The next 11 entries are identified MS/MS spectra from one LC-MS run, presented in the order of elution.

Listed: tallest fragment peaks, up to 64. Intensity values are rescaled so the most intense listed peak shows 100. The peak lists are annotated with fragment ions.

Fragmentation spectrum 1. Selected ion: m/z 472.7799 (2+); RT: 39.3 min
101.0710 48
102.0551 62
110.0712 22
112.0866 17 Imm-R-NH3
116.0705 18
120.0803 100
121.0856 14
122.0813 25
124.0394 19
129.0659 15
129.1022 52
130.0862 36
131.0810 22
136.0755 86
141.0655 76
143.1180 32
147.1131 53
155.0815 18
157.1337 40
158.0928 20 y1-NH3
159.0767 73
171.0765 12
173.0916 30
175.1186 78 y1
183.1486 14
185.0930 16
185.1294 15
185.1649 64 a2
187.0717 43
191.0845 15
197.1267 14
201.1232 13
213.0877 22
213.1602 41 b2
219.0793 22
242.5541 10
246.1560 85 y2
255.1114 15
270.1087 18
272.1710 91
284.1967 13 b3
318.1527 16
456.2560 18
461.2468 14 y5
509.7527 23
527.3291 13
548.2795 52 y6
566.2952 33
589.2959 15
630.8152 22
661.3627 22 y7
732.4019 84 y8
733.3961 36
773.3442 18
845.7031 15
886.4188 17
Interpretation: VLAISSGAAR - 0.99
Modifications: none; Calculated monoisotopic mass: 943.5451 Da; Taxon: Cupriavidus metallidurans

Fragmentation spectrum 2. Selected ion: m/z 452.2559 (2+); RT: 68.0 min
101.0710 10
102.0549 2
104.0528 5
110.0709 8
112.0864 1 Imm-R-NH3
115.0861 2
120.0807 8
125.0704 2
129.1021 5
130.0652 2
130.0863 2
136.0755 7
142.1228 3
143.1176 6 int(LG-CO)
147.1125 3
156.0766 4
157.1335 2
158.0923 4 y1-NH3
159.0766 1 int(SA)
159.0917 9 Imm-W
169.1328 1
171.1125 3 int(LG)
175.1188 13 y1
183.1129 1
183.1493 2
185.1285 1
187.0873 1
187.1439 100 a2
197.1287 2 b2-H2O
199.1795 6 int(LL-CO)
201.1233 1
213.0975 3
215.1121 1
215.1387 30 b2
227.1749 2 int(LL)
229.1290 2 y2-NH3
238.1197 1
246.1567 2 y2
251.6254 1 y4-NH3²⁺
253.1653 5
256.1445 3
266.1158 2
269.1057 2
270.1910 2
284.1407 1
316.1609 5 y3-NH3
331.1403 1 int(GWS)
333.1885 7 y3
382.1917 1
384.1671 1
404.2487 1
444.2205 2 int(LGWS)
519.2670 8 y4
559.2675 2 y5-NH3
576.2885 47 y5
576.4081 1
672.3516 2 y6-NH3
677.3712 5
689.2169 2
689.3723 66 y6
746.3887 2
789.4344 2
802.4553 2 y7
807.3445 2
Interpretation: TLLGWSAR - 0.99
Modifications: none; Calculated monoisotopic mass: 902.4974 Da; Taxon: Cupriavidus metallidurans

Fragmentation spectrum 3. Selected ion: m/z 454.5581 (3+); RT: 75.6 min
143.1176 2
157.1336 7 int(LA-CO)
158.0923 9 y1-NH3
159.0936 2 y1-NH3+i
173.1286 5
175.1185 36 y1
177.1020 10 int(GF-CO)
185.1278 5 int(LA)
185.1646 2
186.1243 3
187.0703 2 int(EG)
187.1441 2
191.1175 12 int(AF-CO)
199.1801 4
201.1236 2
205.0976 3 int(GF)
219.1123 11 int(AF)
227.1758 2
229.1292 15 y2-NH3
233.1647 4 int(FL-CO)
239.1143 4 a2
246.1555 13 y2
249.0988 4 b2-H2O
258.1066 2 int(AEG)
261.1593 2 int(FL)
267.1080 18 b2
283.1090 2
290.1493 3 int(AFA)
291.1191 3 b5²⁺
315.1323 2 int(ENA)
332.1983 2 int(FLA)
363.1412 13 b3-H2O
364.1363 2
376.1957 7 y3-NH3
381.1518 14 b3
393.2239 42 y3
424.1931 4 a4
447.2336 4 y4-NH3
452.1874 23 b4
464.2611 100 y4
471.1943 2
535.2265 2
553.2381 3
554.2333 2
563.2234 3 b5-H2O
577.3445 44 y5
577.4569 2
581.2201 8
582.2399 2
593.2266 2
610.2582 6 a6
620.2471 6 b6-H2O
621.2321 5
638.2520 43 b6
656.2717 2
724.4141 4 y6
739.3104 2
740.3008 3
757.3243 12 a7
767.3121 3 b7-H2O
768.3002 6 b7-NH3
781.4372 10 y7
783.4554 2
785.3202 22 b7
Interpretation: HENAEGFLAFAR - 0.99
Modifications: none; Calculated monoisotopic mass: 1360.6524 Da; Taxon: Cupriavidus metallidurans

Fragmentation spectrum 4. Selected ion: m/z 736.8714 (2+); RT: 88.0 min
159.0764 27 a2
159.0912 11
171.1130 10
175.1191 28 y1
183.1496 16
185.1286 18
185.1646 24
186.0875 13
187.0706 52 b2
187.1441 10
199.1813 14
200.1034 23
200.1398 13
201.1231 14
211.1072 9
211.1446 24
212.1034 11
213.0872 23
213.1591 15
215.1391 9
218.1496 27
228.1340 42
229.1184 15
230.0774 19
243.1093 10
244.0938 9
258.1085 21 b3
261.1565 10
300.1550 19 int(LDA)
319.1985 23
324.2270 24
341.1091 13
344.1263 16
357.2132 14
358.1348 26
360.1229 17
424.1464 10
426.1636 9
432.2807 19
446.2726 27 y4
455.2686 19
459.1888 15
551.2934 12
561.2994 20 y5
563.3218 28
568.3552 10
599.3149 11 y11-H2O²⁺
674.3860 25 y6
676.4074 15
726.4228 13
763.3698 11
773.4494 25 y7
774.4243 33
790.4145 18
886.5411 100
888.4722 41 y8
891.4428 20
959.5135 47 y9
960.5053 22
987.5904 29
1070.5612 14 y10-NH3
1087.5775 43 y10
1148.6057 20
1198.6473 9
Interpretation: DAAQQADVLDALSR - 0.99
Modifications: none; Calculated monoisotopic mass: 1471.7267 Da; Taxon: Cupriavidus metallidurans
Probably co-isolated: GANDQTPIIMLTAK, 2+, precursor 736.89. Ions: 218.15 [y2], 243.11 [b3], 319.20 [y3], 358.13 [b4], 432.28 [y4], 563.32 [y5], 676.41 [y6], 886.54 [y8], 987.59 [y9]

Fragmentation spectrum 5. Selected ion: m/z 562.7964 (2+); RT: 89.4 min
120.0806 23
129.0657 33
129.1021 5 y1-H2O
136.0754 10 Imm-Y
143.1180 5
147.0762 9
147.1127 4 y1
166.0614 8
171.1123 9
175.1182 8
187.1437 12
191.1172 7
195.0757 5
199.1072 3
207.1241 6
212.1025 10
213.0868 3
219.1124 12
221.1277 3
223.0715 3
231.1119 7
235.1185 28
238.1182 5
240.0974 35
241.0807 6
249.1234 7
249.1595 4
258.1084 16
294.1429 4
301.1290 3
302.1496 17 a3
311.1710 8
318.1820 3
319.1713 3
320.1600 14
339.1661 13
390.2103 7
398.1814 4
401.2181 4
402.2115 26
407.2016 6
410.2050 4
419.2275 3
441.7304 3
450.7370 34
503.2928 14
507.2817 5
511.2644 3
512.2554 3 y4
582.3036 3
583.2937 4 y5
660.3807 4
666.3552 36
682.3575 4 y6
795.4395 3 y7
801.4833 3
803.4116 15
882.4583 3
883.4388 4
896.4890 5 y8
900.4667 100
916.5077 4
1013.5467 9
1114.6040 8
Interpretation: MPTLVAMAYK - 0.90
Modifications: none; Calculated monoisotopic mass: 1123.5770 Da; Taxon: Cupriavidus metallidurans
Probably co-isolated: EQVAFTIPHYIAGSR, 3+, precursor 563.63. Ions: 175.12 [y1], 258.11 [b2], 319.17 [y3], 390.21 [y4], 503.29 [y5], 666.36 [y6], 803.41 [y7], 900.47 [y8], 1013.55 [y9], 1114.60 [y10]

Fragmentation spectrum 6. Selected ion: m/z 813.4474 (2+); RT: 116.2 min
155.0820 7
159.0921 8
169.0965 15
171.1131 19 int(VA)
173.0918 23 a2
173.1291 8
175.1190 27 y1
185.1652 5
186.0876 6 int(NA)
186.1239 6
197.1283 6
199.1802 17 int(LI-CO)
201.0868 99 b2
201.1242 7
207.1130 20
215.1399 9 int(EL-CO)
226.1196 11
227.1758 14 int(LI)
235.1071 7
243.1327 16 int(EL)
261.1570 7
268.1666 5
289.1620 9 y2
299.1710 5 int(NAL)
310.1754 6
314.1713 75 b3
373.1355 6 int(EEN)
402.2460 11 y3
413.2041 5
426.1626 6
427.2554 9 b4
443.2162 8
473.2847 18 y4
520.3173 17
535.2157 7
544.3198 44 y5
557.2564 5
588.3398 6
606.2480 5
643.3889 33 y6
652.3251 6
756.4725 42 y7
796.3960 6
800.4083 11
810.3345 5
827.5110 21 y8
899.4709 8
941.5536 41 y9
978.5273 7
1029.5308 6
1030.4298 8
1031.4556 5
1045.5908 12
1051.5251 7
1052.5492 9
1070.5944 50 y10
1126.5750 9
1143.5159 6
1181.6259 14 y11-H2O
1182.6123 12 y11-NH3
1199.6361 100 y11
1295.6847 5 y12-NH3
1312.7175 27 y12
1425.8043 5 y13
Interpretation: AELIEENALVAALNR - 0.99
Modifications: none; Calculated monoisotopic mass: 1624.8784 Da; Taxon: Cupriavidus metallidurans

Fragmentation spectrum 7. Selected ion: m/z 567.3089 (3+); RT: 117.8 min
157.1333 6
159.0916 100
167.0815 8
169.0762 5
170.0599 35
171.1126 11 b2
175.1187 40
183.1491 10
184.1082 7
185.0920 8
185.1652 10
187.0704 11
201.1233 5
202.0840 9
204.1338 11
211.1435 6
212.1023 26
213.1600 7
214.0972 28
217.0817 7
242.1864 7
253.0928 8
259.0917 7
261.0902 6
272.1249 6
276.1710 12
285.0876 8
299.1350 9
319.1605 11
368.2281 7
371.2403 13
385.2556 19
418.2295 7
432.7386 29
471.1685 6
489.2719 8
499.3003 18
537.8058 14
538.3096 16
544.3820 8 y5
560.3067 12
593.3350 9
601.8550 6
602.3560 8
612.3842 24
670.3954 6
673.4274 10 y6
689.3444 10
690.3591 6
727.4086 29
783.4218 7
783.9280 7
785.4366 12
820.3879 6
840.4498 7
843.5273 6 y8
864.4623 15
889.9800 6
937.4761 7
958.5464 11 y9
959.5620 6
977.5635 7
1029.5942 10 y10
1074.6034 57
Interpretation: IGEEELADAVEGVLKK - 0.90
Modifications: none; Calculated monoisotopic mass: 1698.9040 Da; Taxon: Cupriavidus metallidurans

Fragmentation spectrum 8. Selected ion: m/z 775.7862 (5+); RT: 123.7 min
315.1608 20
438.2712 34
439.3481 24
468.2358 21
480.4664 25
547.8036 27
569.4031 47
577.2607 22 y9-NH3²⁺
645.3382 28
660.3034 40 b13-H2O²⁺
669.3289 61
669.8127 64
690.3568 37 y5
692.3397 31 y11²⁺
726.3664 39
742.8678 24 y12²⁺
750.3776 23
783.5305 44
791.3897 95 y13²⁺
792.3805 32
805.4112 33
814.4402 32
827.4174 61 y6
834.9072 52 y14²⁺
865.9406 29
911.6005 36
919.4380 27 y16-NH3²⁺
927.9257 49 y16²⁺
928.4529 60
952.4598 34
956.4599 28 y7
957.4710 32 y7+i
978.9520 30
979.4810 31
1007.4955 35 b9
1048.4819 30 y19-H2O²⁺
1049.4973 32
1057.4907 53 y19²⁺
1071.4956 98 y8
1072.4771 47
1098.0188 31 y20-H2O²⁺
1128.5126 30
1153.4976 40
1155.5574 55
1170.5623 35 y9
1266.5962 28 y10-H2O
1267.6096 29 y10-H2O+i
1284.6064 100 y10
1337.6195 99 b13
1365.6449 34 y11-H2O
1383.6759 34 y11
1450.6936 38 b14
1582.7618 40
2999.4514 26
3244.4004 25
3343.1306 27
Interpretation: ALIDWHAAEGTDGIVIVGTTGESPTVNVDEHC[+57.0215]ELIR - 0.90
Modifications: carbamidomethylation on C32; Calculated monoisotopic mass: 3873.8843 Da; Taxon: Cupriavidus metallidurans

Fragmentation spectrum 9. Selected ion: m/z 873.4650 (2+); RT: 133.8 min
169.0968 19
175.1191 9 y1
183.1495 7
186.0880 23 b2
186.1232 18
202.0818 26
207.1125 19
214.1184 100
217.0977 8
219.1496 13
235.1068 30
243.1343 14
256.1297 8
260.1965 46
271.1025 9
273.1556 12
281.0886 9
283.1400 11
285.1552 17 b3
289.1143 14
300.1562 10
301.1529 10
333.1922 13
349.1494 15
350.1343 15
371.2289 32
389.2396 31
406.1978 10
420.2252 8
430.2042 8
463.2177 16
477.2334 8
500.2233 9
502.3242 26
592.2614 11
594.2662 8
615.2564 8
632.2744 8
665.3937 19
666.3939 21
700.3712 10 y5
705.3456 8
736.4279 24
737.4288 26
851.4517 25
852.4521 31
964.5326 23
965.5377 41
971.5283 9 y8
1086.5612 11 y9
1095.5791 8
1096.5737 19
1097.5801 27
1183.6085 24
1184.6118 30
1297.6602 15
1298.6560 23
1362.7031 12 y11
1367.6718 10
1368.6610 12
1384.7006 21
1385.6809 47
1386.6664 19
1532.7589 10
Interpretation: GQVVYLDASLPEIWR - 0.90
Modifications: none; Calculated monoisotopic mass: 1744.9148 Da; Taxon: Cupriavidus metallidurans
Probably co-isolated: GGVFSNSMLDAYIELK, 2+, precursor 872.43. Ions: 214.12 [b3], 260.20 [y2], 389.24 [y3], 502.32 [y4], 736.43 [y6], 851.45 [y7], 964.53 [y8], 1095.58 [y9]

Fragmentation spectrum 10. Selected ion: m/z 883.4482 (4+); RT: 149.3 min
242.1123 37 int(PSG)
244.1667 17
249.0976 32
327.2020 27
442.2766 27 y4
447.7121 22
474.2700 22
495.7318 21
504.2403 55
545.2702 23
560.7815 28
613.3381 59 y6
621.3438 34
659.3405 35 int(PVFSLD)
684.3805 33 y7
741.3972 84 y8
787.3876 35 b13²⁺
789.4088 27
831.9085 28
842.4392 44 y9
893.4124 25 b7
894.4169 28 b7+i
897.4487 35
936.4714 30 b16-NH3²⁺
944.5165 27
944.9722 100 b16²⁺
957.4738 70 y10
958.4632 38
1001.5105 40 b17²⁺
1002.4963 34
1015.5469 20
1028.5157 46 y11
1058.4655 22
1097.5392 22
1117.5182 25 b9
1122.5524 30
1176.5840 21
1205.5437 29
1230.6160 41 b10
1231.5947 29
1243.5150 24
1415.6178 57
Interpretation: WIDHLNNSHLPVFSLDIPSGLFADTGAGNPAVR - 0.90
Modifications: none; Calculated monoisotopic mass: 3529.7743 Da; Taxon: Cupriavidus metallidurans

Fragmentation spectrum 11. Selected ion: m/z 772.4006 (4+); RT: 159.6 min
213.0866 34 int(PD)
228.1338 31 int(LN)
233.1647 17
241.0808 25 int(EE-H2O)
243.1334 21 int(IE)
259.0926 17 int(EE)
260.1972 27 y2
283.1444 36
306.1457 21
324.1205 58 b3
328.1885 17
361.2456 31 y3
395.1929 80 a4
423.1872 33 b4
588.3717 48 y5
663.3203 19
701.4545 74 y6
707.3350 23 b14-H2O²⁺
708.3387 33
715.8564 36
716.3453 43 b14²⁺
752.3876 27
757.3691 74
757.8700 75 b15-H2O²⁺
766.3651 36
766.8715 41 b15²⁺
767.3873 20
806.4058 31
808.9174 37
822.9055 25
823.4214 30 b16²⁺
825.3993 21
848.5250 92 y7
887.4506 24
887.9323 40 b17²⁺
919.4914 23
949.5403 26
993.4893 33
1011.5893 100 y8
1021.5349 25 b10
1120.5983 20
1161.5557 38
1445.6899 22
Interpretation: [-17.0265]-QPDVDGIVITHGTDTIEETAYFLNLTLK - 0.90
Modifications: cyclisation to pyroglutamate on the N-terminus; Calculated monoisotopic mass: 3085.5496 Da; Taxon: Cupriavidus metallidurans

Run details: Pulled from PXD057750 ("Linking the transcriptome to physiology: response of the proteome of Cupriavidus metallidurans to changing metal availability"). Species of origin: Cupriavidus metallidurans CH34. Sample conditions: medium: Tris-buffered mineral salt medium with sodium gluconate. Proteins were digested with trypsin. Instrument = Orbitrap Exploris 480; fragmentation = HCD.